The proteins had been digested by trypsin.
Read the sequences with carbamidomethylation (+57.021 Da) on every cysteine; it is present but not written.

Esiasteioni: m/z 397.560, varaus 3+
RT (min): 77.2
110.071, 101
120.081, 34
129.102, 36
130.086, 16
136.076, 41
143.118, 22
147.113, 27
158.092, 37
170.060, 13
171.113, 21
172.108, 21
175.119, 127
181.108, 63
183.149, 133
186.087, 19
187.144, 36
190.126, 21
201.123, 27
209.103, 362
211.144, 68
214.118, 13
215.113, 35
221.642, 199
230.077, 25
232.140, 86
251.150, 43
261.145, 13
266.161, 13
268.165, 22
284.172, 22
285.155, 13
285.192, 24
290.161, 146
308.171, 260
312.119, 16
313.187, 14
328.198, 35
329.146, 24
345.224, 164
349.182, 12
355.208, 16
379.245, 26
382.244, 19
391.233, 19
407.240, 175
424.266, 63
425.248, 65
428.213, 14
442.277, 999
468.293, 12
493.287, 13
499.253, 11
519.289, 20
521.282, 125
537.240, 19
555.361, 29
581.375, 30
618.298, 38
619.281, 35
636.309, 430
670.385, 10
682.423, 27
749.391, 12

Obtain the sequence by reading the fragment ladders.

From precursor m/z 397.560 and charge 3+, the neutral mass comes to 1189.658 Da.

y ions read from the C-terminal end; the starting point is water plus a proton (19.018):
y1 175.119: +156.101 = R
y2 232.140: +57.021 = G
y3 345.224: +113.084 = L/I
y4 442.277: +97.053 = P
y5 555.361: +113.084 = L/I
y6 670.385: +115.024 = D
The gap from the last y ion to the whole peptide (MH+) is 520.28, which corresponds to a gap, not read here

b ladder (N-terminus first), start = proton (1.007):
b2 209.103: +208.096 = perhaps A + H (order unknown)
b3 308.171: +99.068 = V
b4 407.240: +99.069 = V
b5 521.282: +114.042 = N
b6 636.309: +115.027 = D
b7 749.391: +113.082 = L/I

So far the sequence reads <gap 208.096>VVNDLPLGR, with masses in place of the unread parts. Each L may be isoleucine.

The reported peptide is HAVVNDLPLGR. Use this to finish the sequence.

Gap 208.096 -> HA (208.096)
Its calculated mass is 1189.657 Da, and the precursor gives 1189.658.

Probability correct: 99%
Assigned peaks:
442.28	y4
636.31	b6
209.10	b2
308.17	b3
221.64	y4^2
407.24	b4
345.22	y3
290.16	b3-H2O
183.15	int. LP-CO
175.12	y1
521.28	b5
110.07	immonium H
232.14	y2
211.14	int. LP
425.25	y4-NH3
181.11	a2
424.27	y4-H2O
618.30	b6-H2O
158.09	y1-NH3
328.20	y3-NH3
215.11	y2-NH3
619.28	b6-NH3
555.36	y5
379.25	a4
230.08	int. ND
329.15	int. VND
268.17	int. PLG
143.12	int. AV-CO
171.11	int. AV
428.21	int. VVND
313.19	int. VVN
493.29	a5
214.12	int. VN
261.15	b5^2
749.39	b7
670.39	y6